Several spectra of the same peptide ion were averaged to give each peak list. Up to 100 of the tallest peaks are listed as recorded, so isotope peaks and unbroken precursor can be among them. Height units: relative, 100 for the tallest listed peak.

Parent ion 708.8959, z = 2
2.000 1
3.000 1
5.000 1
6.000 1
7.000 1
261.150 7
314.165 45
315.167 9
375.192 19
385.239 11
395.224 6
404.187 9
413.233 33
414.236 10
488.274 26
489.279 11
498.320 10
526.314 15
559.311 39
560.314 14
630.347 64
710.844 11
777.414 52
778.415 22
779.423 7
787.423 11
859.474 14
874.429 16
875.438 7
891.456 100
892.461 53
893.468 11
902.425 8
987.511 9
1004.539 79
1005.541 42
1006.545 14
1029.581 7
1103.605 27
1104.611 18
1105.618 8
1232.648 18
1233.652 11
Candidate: ALEVLNFAALNNK
Estimated confidence: 99%
Calculated mass: 1415.7773 Da
Stretches of unproven order: A1-L2, N12-K13
Labelled peaks: 261.15 y2, 314.17 b3, 315.17 b3 13C, 375.19 y3, 385.24 a4, 395.22 b4-H2O, 404.19 int NFAA, 413.23 b4, 414.24 b4 13C, 488.27 y4, 489.28 y4 13C, 498.32 a5, 526.31 b5, 559.31 y5, 560.31 y5 13C, 630.35 y6, 777.41 y7, 778.42 y7 13C, 779.42 y7 13C2, 787.42 b7, 874.43 y8-NH3, 875.44 y8-NH3 13C, 891.46 y8, 892.46 y8 13C, 893.47 y8 13C2, 987.51 y9-NH3, 1004.54 y9, 1005.54 y9 13C, 1006.55 y9 13C2, 1103.61 y10, 1104.61 y10 13C, 1105.62 y10 13C2, 1232.65 y11, 1233.65 y11 13C

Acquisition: The specimen is from Zea mays. The spectra were recorded with CID fragmentation.